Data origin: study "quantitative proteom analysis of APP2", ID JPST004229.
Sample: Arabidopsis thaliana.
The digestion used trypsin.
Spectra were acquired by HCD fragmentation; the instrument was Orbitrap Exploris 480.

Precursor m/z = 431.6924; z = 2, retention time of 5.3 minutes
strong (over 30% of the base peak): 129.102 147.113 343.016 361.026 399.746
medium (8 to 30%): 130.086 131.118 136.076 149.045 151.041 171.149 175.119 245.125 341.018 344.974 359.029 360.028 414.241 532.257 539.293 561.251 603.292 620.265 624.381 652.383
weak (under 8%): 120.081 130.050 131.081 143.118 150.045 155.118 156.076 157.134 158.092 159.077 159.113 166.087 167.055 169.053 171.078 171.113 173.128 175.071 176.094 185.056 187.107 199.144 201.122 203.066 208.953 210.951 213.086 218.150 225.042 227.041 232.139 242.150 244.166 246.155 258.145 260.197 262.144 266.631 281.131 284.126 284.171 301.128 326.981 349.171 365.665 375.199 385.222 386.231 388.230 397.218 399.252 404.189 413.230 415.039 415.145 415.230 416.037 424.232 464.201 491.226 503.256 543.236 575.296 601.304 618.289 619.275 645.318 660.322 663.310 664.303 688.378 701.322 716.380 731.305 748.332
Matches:
1) DSVPDSDK	firm
Mods: none | Calculated monoisotopic mass: 861.3716 Da | Precursor mass error: -1.6 ppm | Intensity explained: 20% | Cleavages seen: 6 of 7 | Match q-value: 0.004
Fragment matches:
ion	m/z
y1-H2O	129.102
y1-NH3	130.086
y1	147.113
a2	175.071
b2-H2O	185.056
b2	203.066
y2	262.144
y5++	281.131
b3-H2O	284.126
y3	349.171
y7-NH3++	365.665
y4	464.201
y5-H2O	543.236
y5	561.251
y6	660.322